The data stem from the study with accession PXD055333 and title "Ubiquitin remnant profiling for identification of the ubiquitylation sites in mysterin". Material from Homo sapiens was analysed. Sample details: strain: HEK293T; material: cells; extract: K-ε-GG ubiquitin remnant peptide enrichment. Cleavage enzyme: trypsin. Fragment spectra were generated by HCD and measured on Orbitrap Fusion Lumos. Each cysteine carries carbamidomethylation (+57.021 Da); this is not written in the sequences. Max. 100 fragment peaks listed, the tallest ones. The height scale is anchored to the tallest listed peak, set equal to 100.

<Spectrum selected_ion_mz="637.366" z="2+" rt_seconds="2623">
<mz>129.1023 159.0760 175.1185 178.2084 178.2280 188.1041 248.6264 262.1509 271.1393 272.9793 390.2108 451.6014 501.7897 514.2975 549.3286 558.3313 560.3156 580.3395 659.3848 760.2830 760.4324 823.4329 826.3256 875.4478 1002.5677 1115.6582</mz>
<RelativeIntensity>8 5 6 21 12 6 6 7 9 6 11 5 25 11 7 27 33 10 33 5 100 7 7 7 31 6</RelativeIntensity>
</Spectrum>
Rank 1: SAIK(+114.04)TVGLQSR - near certain, 99%
Backbone bonds with an ion: 8 of 10 | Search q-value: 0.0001 | Source protein: Very-long-chain 3-oxoacyl-CoA reductase (HSD17B12, Q53GQ0) | Neutral mass: 1272.717 Da | Residues whose order the peaks leave open: S1-A2, G7-L8
Identified fragments:
mz,ion
159.0760,b2
175.1185,y1
262.1509,y2
390.2108,y3
501.7897,y8^2
514.2975,b4
549.3286,y9-H2O^2
558.3313,y9^2
560.3156,y5
659.3848,y6
760.4324,y7
1002.5677,y8
1115.6582,y9